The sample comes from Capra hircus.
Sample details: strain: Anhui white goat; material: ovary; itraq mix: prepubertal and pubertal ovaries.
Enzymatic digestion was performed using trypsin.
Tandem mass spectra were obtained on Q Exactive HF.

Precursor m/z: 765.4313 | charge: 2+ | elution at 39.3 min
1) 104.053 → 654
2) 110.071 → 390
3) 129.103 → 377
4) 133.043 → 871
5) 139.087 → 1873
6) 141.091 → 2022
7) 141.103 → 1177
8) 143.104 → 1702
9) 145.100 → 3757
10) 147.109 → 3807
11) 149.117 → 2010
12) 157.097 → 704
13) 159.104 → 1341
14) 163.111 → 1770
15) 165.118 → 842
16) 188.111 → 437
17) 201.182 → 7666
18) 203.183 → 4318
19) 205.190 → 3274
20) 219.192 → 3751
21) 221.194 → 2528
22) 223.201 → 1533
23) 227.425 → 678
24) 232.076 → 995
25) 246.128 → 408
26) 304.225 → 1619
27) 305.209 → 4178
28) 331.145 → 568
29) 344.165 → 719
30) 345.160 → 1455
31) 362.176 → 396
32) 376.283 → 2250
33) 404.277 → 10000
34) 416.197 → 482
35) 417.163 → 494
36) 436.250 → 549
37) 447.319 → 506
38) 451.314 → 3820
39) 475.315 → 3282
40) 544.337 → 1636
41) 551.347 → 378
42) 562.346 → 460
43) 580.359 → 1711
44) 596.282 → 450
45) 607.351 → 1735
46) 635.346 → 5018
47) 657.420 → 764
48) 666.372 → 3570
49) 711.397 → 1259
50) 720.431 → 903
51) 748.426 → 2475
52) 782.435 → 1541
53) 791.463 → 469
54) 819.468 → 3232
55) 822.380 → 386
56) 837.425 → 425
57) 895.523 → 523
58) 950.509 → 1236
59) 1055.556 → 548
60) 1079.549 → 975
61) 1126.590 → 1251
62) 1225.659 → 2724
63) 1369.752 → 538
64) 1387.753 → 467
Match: (+304.21)-VAC(+57.02)IAMEK(+304.21) 0.99
Modifications: an iTRAQ 8-plex tag on the N-terminus, carbamidomethylation on C3 and an iTRAQ 8-plex tag on K8; Theoretical neutral mass: 1528.8567 Da; Precursor mass error: -5.6 ppm; Share of listed intensity explained: 41%; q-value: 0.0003; Protein match: Peripheral plasma membrane protein CASK (CASK, A0A452EQX2); Position in protein: 682-689; Taxon: Capra hircus; Measured neutral mass: 1528.848 Da; Order not fixed by the main ion series: none
Fragment matches:
- b1+, 404.277
- b3+, 635.346
- y1+, 451.314
- b2+, 475.315
- b5+, 819.468
- b4+, 748.426
- a1+, 376.283
- a3+, 607.351
- y2+, 580.359
- y4+, 782.435
- AC(+57.02)I internal, 345.160
- y3+, 711.397
- y7+, 1126.590
- b6+, 950.509
- b7+, 1079.549
- a4+, 720.431
- imm. C(cam), 133.043
- imm. M, 104.053
- y6+, 1055.556
- y5+, 895.523
- a2+, 447.319
- AC(+57.02)IA internal, 416.197
- y2-H2O+, 562.346